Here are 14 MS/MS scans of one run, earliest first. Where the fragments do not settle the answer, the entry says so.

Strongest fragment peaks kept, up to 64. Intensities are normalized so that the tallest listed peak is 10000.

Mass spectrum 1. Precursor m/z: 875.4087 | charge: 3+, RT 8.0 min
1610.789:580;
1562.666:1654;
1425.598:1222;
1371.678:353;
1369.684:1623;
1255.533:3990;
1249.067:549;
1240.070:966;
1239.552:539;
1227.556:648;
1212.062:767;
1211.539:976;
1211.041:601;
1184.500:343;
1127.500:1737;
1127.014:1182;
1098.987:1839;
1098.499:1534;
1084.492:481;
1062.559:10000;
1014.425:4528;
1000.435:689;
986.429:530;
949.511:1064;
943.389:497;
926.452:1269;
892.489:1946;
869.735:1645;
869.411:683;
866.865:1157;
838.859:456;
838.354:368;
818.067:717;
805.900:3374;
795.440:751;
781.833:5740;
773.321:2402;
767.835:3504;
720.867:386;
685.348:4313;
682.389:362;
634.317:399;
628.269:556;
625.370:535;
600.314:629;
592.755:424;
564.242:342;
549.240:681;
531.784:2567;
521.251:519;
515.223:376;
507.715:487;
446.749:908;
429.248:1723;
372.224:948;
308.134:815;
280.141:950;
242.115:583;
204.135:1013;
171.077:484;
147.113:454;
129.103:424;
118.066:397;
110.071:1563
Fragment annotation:
- y1 +K, 147.113
- y2 +G, 204.135
- y4 +PA, 372.224
- y5 +G, 429.248
- y7 +PV, 625.370
- y8 +G, 682.389
- y9 +P(ox), 795.440
- y10 +P, 892.489
- y10++, 446.749
- y11 +G, 949.511
- y12 +P(ox), 1062.559
- y12++, 531.784
- y13++ +H, 600.314
- y15 +P(ox)G, 1369.684
- y15++, 685.348
- y16++ +A, 720.867
- y18 +P(ox)G, 1610.789
- y18++, 805.900
- y21++ +P(ox)GA, 926.452
- b5, 515.223
- b8 +NGS, 773.321
- b10 +P(ox)G, 943.389
- b11 +A, 1014.425
- b11++, 507.715
- b12++ +P(ox), 564.242
- b13 +G, 1184.500
- b13++, 592.755
- b14 +A, 1255.533
- b14++, 628.269
- b16 +P(ox)G, 1425.598
- b17 +H, 1562.666
- b17++, 781.833
- b18++ +P(ox), 838.354
- b19++ +G, 866.865
- b22++ +PP(ox)G, 1000.435
- b24++ +PV, 1098.499
- b25++ +G, 1127.014
- b27++ +PA, 1211.041
- b28++ +G, 1239.552
- y1-H2O, 129.103
- a11, 986.429
- precursor-H2O+++, 869.411
- precursor-NH3+++, 869.735
- int. P(ox)G, 171.077
- int. P(ox)GA, 242.115
- int. P(ox)GH, 308.134
- int. P(ox)GAP(ox)GH, 549.240
- Imm-H, 110.071
- b18++ isotope, 838.859
- b27++ isotope, 1211.539
Possible peptides:
  GDRGENGSP(ox)GAP(ox)GAP(ox)GHP(ox)GPP(ox)GPVGPAGK (75%)
  something else (25%)

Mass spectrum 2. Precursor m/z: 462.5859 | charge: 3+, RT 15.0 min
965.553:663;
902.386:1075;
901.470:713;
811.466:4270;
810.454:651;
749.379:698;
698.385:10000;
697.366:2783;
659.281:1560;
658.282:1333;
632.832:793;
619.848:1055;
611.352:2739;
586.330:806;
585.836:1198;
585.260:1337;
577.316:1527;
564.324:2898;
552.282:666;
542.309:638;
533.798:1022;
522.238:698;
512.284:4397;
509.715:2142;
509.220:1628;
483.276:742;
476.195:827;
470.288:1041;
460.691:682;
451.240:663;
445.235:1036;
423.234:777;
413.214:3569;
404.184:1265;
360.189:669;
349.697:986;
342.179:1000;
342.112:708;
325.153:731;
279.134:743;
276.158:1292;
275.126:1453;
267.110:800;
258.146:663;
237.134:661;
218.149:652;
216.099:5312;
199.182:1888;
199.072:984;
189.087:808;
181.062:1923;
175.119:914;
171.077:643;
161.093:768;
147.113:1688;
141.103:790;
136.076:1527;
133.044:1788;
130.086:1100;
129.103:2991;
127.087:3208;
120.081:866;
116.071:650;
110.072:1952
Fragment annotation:
- y1 +K, 147.113
- y2 +E, 276.158
- y3 +H, 413.214
- y4 +V, 512.284
- y5 +V, 611.352
- y6 +S, 698.385
- y6++, 349.697
- y7 +L, 811.466
- y9++ +TK(carb), 542.309
- y10++ +S, 585.836
- b2 +SQ, 216.099
- b4 +ST, 404.184
- y1-H2O, 129.103
- y1-NH3, 130.086
- y2-H2O, 258.146
- y8-NH3, 965.553
- y8-NH3++, 483.276
- y9-NH3++, 533.798
- y10-NH3++, 577.316
- b2-NH3, 199.072
- b5-H2O++, 279.134
- int. ST-CO, 161.093
- int. ST-H2O, 171.077
- int. ST, 189.087
- int. VH, 237.134
- int. HE, 267.110
- int. STK(carb)-H2O, 342.179
- int. STK(carb), 360.189
- int. SVVH, 423.234
- Imm-H, 110.072
Possible peptides:
  SQSTK(carb)LSVVHEK (80%)
  something else (20%)

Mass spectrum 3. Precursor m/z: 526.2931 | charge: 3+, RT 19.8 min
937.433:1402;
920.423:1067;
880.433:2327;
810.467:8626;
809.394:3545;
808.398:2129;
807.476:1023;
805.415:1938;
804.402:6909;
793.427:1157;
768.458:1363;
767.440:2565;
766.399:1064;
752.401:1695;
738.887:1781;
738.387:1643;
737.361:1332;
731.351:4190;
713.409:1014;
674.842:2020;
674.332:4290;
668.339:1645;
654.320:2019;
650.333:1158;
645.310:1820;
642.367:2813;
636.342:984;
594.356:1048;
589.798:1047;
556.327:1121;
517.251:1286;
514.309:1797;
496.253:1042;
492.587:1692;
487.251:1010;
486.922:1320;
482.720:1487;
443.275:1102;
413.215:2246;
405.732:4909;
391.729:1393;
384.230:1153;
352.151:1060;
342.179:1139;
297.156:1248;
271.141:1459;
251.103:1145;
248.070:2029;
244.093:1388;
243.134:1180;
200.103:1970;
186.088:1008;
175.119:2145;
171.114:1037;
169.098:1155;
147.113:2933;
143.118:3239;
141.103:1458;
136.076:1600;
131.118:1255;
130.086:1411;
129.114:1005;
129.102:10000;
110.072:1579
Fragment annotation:
- y1 +R, 175.119
- y3 +PK(carb), 443.275
- y4 +A, 514.309
- y5 +Q, 642.367
- y6 +A, 713.409
- y7 +P, 810.467
- y7++, 405.732
- b2 +AQ, 200.103
- b3 +A, 271.141
- b4 +A, 342.179
- b5 +A, 413.215
- b8 +PAS, 668.339
- y7-NH3, 793.427
- b8-H2O, 650.333
- int. PAQ, 297.156
- Imm-R, 129.114
Possible peptides:
  AQAAAPASVPAQAPK(carb)R (90%)
Precursor mass error: +5.9 ppm; Bonds covered: 11 of 15; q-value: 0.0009; Protein's organism: Homo sapiens

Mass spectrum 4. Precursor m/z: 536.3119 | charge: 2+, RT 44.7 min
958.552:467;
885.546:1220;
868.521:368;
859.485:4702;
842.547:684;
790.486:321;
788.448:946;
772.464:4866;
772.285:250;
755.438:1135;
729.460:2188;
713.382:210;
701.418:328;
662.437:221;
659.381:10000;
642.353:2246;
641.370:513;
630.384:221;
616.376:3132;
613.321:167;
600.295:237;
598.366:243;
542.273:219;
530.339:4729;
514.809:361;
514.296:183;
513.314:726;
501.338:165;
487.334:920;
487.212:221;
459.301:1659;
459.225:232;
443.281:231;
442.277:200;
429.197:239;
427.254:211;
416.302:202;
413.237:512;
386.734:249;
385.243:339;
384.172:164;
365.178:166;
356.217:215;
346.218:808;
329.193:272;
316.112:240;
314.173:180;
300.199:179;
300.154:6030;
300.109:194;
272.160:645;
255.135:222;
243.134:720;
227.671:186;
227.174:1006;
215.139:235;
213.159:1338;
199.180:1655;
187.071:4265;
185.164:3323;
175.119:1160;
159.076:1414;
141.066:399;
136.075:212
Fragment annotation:
- y1 +R, 175.119
- y2 +K(carb), 346.218
- y3 +I, 459.301
- y4 +A, 530.339
- y5 +E, 659.381
- y6 +L, 772.464
- y6++, 386.734
- y7 +L, 885.546
- y7++, 443.281
- b2 +GE, 187.071
- b3 +L, 300.154
- b4 +L, 413.237
- b6 +EA, 613.321
- y2-NH3, 329.193
- y3-NH3, 442.277
- y4-NH3, 513.314
- y5-H2O, 641.370
- y5-NH3, 642.353
- y6-NH3, 755.438
- y7-NH3, 868.521
- a2, 159.076
- a3, 272.160
- a4, 385.243
- int. LL-CO, 199.180
- int. EL-CO, 215.139
- int. LL, 227.174
- int. EL, 243.134
- int. LEA, 314.173
- int. ELL, 356.217
- int. LLEA, 427.254
Possible peptides:
  GELLEAIK(carb)R (90%)
Precursor mass error: +0.8 ppm; Bonds covered: 7 of 8; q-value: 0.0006; Protein's organism: Homo sapiens

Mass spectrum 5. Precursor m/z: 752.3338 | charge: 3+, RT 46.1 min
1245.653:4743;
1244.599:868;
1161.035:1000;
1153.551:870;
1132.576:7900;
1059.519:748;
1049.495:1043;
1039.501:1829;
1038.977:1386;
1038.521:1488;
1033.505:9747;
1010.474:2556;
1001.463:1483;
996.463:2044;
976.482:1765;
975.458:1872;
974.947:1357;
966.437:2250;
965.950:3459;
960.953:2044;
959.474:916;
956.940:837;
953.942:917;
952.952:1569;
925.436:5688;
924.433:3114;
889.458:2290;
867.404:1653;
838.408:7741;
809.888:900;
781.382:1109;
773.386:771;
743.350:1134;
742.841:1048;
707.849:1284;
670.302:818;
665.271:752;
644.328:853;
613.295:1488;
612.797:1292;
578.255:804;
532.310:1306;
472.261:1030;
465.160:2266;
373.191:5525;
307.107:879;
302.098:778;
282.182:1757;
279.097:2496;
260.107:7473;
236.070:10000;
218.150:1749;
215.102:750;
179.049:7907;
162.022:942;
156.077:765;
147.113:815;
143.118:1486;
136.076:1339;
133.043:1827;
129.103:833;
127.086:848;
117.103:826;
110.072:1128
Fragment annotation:
- y1 +C(cam), 179.049
- y2 +G, 236.070
- y3 +A, 307.107
- b10, 1049.495
- b13++ +VHE, 707.849
- b14++ +F, 781.382
- b15++ +G, 809.888
- b16++ +D, 867.404
- b17++ +N, 924.433
- b18++ +T, 974.947
- b19++ +A, 1010.474
- b20++ +G, 1038.977
- b18-H2O++, 965.950
- b18-NH3++, 966.437
- b19-H2O++, 1001.463
- a2, 143.118
- Imm-H, 110.072
- Imm-C(cam), 133.043
Possible peptides:
  GLTEGLHGFHVHEFGDNTAGC(cam) (90%)
Precursor mass error: -2.9 ppm; Bonds covered: 9 of 20; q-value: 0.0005; Protein's organism: Homo sapiens

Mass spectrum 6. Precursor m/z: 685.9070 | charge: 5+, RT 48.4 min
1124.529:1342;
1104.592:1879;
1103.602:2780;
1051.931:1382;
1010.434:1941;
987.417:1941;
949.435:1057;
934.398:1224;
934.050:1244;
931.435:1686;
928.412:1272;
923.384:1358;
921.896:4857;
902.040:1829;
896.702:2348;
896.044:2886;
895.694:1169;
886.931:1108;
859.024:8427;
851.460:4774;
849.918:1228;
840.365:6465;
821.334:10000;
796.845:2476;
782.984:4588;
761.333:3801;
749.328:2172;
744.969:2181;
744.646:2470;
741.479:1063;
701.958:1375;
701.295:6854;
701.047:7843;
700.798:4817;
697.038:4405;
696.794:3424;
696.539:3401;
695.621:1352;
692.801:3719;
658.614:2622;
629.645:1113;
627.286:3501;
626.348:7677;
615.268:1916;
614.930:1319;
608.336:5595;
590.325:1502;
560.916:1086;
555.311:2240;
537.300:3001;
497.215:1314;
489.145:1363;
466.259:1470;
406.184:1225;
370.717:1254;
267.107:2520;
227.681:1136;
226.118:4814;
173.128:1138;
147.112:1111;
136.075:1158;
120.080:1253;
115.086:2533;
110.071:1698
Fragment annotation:
- y3 +AC(cam)R, 406.184
- y10++, 627.286
- y11++ +M, 692.801
- y12++ +H, 761.333
- y13++ +A, 796.845
- y14++ +S, 840.365
- y15++ +Y, 921.896
- y15+++, 614.930
- y16++ +M, 987.417
- y16+++, 658.614
- y17++ +E, 1051.931
- y18+++ +E, 744.646
- y19+++ +D, 782.984
- y20+++ +D, 821.334
- y21+++ +L, 859.024
- y23+++ +PQ, 934.050
- b6, 555.311
- b7 +A, 626.348
- b9 +PQ, 851.460
- b6-H2O, 537.300
- b7-H2O, 608.336
- int. PQ, 226.118
- int. DDEE, 489.145
- Imm-H, 110.071
- Imm-Y, 136.075
- y15+++ isotope, 615.268
Possible peptides:
  APLTATAPQLDDEEMYSAHMP(ox)AHLRC(cam)D(-h2o)AC(cam)R (35%)
  something else (65%)

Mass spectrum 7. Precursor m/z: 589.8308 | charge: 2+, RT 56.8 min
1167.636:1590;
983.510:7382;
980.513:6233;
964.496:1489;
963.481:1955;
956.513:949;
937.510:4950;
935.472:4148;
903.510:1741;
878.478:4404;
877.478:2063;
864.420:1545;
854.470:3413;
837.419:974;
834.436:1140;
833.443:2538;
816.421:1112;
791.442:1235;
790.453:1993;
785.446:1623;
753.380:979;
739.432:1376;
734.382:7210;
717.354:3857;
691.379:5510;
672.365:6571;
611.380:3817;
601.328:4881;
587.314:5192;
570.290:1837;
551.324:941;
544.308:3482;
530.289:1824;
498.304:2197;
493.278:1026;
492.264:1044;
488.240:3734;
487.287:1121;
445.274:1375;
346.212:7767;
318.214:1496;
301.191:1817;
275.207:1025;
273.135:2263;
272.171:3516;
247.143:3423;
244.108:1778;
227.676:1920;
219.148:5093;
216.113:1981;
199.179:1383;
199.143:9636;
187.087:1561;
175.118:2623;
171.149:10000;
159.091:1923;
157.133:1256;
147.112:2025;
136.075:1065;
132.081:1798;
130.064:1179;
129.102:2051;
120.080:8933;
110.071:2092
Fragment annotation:
- y1 +K, 147.112
- y2 +K(carb), 318.214
- y4 +PD, 530.289
- y5 +G, 587.314
- y6 +F, 734.382
- y7 +V, 833.443
- y8 +F, 980.513
- b2 +VV, 199.143
- b3 +F, 346.212
- b4 +V, 445.274
- y1-H2O, 129.102
- y2-NH3, 301.191
- y5-NH3, 570.290
- y6-NH3, 717.354
- y7-NH3, 816.421
- y8-NH3, 963.481
- a2, 171.149
- int. VFVF, 493.278
- Imm-F, 120.080
Possible peptides:
  VVFVFGPDK(carb)K (90%)
Precursor mass error: -2.1 ppm; Bonds covered: 7 of 9; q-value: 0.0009; Protein's organism: Homo sapiens

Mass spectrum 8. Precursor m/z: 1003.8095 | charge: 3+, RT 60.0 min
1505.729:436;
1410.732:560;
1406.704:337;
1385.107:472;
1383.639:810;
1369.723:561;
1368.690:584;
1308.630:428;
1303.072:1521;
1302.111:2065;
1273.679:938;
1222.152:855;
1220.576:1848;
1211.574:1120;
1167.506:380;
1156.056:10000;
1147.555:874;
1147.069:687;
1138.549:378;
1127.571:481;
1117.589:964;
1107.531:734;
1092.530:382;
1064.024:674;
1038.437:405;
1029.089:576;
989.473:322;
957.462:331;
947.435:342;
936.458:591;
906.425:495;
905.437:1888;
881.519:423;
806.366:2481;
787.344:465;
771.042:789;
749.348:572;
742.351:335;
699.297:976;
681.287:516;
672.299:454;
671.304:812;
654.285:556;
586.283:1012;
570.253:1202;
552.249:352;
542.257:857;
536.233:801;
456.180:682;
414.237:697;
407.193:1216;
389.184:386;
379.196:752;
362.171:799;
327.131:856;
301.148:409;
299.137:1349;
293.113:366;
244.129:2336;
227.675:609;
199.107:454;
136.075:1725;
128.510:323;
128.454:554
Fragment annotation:
- y3 +N(-nh3)GK, 301.148
- y4 +L, 414.237
- y6 +GD, 586.283
- y7 +Y, 749.348
- y8 +G, 806.366
- y9 +V, 905.437
- y11 +LV, 1117.589
- y13 +GV, 1273.679
- y14 +H, 1410.732
- y20++, 1064.024
- y21++ +S, 1107.531
- y22++ +P, 1156.056
- y23++ +E, 1220.576
- y24++ +Y, 1302.111
- y25++ +Y, 1383.639
- b3 +SGV, 244.129
- b4 +Y, 407.193
- b5 +Y, 570.253
- b6 +E, 699.297
- y4-NH3++, 199.107
- y22-H2O++, 1147.069
- y22-NH3++, 1147.555
- y23-H2O++, 1211.574
- b4-H2O, 389.184
- b5-H2O, 552.249
- b6-H2O, 681.287
- a4, 379.196
- a5, 542.257
- a6, 671.304
- int. YE, 293.113
- int. YY-CO, 299.137
- int. YY, 327.131
- Imm-Y, 136.075
Possible peptides:
  SGVYYEPSC(cam)TQNVNHGVLVVGYGDLN(-nh3)GK (70%)
  something else (30%)

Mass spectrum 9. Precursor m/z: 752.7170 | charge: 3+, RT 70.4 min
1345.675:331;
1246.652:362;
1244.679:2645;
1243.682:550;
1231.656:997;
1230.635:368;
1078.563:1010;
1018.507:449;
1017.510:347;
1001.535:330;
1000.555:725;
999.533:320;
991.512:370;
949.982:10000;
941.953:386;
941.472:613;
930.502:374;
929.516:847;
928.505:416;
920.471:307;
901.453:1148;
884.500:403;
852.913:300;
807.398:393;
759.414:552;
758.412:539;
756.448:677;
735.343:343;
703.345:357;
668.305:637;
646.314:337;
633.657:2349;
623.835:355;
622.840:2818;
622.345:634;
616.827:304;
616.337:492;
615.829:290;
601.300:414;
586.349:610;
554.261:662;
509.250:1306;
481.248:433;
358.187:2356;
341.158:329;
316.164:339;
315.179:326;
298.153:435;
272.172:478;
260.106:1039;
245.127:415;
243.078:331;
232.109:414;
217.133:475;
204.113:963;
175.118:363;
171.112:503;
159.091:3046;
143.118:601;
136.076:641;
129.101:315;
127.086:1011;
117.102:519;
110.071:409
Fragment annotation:
- y1 +R, 175.118
- y2 +P, 272.172
- y4 +WK, 586.349
- y6 +GI, 756.448
- y7 +Q, 884.500
- y10 +PSY, 1231.656
- y10++, 616.337
- y11 +N, 1345.675
- y14++ +MID, 852.913
- y15++ +P, 901.453
- y16++ +P, 949.982
- y16+++, 633.657
- b2 +WK(carb), 358.187
- y16-NH3++, 941.472
- b2-NH3, 341.158
- int. GI-CO, 143.118
- int. GI, 171.112
- int. WK, 315.179
- int. PPMID, 554.261
- int. PSYQGI, 646.314
- int. PPMIDN, 668.305
- Imm-Y, 136.076
- Imm-W, 159.091
Possible peptides:
  WK(carb)PPMIDNPSYQGIWKPR (70%)
  (carb)-WKPPMIDNPSYQGIWKPR (20%)
Localization is not certain.
Protein's organism: Homo sapiens

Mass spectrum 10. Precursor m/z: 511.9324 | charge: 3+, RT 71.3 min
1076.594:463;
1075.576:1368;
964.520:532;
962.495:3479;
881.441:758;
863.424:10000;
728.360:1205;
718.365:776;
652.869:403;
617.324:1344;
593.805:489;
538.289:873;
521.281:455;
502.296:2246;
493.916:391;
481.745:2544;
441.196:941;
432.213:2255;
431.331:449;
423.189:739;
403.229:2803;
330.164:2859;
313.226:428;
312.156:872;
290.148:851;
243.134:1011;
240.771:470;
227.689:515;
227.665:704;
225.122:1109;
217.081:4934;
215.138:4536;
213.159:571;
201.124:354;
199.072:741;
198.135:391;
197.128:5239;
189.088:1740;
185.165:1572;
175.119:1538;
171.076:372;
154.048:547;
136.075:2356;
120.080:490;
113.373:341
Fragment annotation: no ion series assigned
Possible peptides: no reliable match

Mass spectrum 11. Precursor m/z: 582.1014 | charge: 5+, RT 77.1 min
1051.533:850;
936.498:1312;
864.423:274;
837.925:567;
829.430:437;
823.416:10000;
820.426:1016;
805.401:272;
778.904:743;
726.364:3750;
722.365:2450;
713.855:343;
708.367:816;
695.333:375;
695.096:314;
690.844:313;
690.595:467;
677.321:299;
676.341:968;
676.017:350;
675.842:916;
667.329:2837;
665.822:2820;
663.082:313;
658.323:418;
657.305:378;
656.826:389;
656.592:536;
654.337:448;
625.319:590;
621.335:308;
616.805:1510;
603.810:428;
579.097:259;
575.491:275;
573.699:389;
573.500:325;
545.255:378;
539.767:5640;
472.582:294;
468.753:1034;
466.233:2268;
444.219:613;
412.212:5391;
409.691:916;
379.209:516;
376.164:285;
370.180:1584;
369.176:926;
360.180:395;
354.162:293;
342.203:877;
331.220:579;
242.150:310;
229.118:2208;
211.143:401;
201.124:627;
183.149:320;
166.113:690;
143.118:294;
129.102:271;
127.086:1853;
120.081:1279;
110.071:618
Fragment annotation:
- y2 +RR, 331.220
- y2++, 166.113
- y6++, 409.691
- y7++ +L, 466.233
- y8++ +F, 539.767
- y8+++, 360.180
- y9++ +K(carb), 625.319
- y10++ +T, 675.842
- b2 +LQ, 242.150
- b3 +H, 379.209
- b5 +LE, 621.335
- b7 +NE, 864.423
- b11++, 665.822
- b11+++, 444.219
- b12++ +I, 722.365
- b13++ +I, 778.904
- b14++ +T, 829.430
- y9-NH3++, 616.805
- y10-NH3++, 667.329
- y13-NH3++, 837.925
- b11-NH3++, 657.305
- b12-NH3++, 713.855
- b14-H2O++, 820.426
- int. DI-CO, 201.124
- int. DI, 229.118
- int. DII, 342.203
- Imm-H, 110.071
- Imm-F, 120.081
- y10++ isotope, 676.341
Possible peptides:
  LQHLENELTHDIITK(carb)FLENEDRR (90%)
Precursor mass error: +0.8 ppm; Bonds covered: 12 of 22; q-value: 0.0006; Protein's organism: Homo sapiens

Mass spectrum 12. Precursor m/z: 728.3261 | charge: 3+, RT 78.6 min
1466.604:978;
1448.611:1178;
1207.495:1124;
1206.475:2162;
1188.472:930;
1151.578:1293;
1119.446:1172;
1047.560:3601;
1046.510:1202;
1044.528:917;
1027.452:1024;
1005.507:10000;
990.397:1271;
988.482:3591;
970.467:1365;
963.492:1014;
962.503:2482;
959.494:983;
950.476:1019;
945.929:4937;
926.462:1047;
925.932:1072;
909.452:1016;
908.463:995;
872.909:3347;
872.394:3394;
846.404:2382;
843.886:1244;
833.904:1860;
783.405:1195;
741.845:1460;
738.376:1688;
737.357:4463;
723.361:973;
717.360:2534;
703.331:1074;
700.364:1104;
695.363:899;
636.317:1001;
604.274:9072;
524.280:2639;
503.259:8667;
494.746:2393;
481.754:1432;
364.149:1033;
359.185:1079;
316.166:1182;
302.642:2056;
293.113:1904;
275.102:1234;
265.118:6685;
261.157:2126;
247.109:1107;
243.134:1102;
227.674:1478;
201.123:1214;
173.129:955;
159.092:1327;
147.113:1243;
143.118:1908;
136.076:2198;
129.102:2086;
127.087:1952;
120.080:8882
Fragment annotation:
- y1 +K, 147.113
- y2 +N, 261.157
- y5 +PMD, 604.274
- y5++, 302.642
- y6 +L, 717.360
- y6++, 359.185
- y7 +E, 846.404
- y8 +I, 959.494
- y9 +S, 1046.510
- y13++, 741.845
- y15++ +GF, 843.886
- y16++ +G, 872.394
- y17++ +F, 945.929
- y18++ +Y, 1027.452
- b2 +EY, 293.113
- b13, 1466.604
- y1-H2O, 129.102
- b2-H2O, 275.102
- b10-H2O, 1119.446
- b11-H2O, 1206.475
- b13-H2O, 1448.611
- a2, 265.118
- int. SI-CO, 173.129
- int. SI, 201.123
- int. IE, 243.134
- Imm-F, 120.080
- Imm-Y, 136.076
Possible peptides:
  EYFGGFGEVESIELPMDNK and a sodium ion in place of a proton (+21.982 Da), position not fixed by the fragments (90%)
Protein's organism: Homo sapiens

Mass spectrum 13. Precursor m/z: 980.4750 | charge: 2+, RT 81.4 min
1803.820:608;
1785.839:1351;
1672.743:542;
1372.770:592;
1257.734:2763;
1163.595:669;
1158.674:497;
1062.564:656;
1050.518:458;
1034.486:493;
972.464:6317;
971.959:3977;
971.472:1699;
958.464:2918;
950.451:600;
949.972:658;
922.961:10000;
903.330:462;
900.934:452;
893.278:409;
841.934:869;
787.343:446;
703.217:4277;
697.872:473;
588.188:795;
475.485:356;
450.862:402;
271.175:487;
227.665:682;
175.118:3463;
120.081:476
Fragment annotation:
- y1 +R, 175.118
- y10, 1158.674
- y11 +V, 1257.734
- y12 +D, 1372.770
- b5, 588.188
- b6 +D, 703.217
- b8 +VT, 903.330
- b15, 1672.743
- b16 +L, 1785.839
- y2-NH3, 271.175
- precursor-H2O++, 971.472
- precursor-NH3++, 971.959
- Imm-F, 120.081
- precursor-NH3++ isotope, 972.464
Possible peptides:
  DYTGEDVTPQNFLAVLR, carrying a sodium ion in place of a proton (+21.982 Da) at an undetermined site (40%)
  something else (60%)

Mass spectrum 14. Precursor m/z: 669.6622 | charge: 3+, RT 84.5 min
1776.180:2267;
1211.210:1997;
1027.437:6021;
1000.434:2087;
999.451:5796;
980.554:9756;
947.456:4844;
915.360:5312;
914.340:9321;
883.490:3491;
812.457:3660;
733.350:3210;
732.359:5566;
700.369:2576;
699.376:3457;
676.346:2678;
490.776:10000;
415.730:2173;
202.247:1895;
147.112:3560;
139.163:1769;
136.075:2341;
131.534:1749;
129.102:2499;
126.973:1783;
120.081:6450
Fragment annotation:
- y1 +K, 147.112
- y5, 699.376
- y6 +L, 812.457
- y7 +A, 883.490
- y8 +P, 980.554
- y8++, 490.776
- y16++, 947.456
- b8, 914.340
- b9 +L, 1027.437
- y1-H2O, 129.102
- Imm-F, 120.081
- Imm-Y, 136.075
Possible peptides:
  IGDQEFDSLPALLEFYK with a sodium ion in place of a proton (+21.982 Da); the site is not settled (40%)
  something else (60%)

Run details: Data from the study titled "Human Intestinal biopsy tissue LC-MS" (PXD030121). Species sampled: Homo sapiens. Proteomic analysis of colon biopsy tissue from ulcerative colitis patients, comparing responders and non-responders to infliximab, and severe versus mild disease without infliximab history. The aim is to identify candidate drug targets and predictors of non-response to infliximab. Recorded for this sample: material: colon biopsy tissue; clinical group: severe ulcerative colitis; treatment: none (no infliximab history). Cleaved with trypsin. Instrument: Orbitrap Exploris 480 (fragmentation by HCD).